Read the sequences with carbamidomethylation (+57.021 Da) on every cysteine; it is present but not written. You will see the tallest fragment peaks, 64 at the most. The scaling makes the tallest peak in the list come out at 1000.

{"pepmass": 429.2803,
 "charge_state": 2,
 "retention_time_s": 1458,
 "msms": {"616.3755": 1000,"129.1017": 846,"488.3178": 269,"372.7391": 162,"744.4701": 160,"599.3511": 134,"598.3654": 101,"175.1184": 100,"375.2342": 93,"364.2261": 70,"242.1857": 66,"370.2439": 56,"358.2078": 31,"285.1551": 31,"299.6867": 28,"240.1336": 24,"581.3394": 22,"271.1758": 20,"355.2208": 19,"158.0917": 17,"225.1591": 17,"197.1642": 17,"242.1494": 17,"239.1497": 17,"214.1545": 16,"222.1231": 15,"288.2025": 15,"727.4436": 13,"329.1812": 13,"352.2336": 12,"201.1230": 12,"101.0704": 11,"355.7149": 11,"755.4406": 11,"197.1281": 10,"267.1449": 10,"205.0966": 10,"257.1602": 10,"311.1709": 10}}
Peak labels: 175.1184 is y1, 288.2025 is y2, 375.2342 is y3, 488.3178 is y4, 616.3755 is y5, 744.4701 is y6, 372.7391 is y6 2+, 242.1857 is b2, 370.2439 is b3, 158.0917 is y1-NH3, 271.1758 is y2-NH3, 358.2078 is y3-NH3, 598.3654 is y5-H2O, 599.3511 is y5-NH3, 299.6867 is y5-H2O 2+, 727.4436 is y6-NH3, 364.2261 is y6-NH3 2+, 225.1591 is b2-NH3, 352.2336 is b3-H2O, 201.1230 is internal-LS, 214.1545 is internal-QL-CO, 242.1494 is internal-QL, 257.1602 is internal-KQ, 311.1709 is internal-QLS-H2O, 329.1812 is internal-QLS, 101.0704 is imm Q
Proposed peptide: IKQLSLR
Confidence: 0.99
Other contenders: -
Modified residues: none
Molecular formula: C38H72N12O10
Monoisotopic mass: 856.5494 Da
Mass error: -3.9 ppm
Explained intensity: 70%
Bond coverage: 6 of 6
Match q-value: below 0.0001
From protein: Membrane protein involved in aromatic hydrocarbon degradation (Fjoh_4941, A5FA29)
Neutral mass: 856.546 Da
Residues whose order the peaks leave open: none

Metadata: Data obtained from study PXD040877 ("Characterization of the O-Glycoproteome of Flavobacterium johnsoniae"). Material from Flavobacterium johnsoniae UW101 was analysed. Sample conditions: strain: UW101; extract: SDS-PAGE gel bands, trypsin digest. Proteins were proteolysed with trypsin. Mass spectrometer used: Orbitrap Fusion Lumos.